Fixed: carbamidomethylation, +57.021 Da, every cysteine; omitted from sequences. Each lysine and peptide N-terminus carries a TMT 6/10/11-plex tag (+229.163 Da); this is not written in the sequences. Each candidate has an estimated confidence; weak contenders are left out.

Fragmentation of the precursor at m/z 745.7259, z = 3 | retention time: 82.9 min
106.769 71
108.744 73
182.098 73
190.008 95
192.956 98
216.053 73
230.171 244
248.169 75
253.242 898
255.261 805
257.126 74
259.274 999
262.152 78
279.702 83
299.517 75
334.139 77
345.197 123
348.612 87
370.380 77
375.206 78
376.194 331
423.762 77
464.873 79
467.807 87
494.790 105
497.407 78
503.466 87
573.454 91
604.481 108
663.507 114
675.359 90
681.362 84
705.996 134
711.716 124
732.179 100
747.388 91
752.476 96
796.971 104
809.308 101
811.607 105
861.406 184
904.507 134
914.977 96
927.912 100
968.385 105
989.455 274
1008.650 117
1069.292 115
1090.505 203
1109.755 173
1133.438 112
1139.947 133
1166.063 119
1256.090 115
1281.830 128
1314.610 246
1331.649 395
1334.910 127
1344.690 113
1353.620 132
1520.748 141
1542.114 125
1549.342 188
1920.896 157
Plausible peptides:
- DSKDQITQLQEDNSR (near certain)
Modifications: only the fixed ones | Calculated mass: 2234.1544 Da | Precursor mass error: +0.6 ppm | Share of listed intensity explained: 22% | Cleavages seen: 7 of 14 | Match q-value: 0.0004 | Protein match: Pre-mRNA-splicing regulator WTAP (MGAL_10B071733, A0A8B6BUD6) | Location: 214-228 | Species: Mytilus galloprovincialis | Residues the ladder does not order: S2-D4, Q5-I6, L9-D12, S14-R15
Explained peaks:
  262.152 y2
  376.194 y3
  861.406 y7
  989.455 y8
  1090.505 y9
  1331.649 y11
  345.197 b1
  904.507 b4
  1314.610 y11-NH3
  230.171 whole tag

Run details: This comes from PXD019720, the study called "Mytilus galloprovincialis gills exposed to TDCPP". Sample source (organism): Mytilus galloprovincialis. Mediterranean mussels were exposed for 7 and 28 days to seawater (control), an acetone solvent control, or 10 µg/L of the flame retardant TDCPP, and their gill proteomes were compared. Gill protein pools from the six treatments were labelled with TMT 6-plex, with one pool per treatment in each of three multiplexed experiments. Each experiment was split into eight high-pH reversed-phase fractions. Experimental condition: run type: fraction series; material: gills; mixed conditions: control, solvent control (acetone) and TDCPP 10 µg/L at 7 and 28 days; extract: high pH reversed-phase peptide fraction; fraction: fraction 3. Enzyme used for proteolysis: trypsin. Data acquired on LTQ Orbitrap Elite.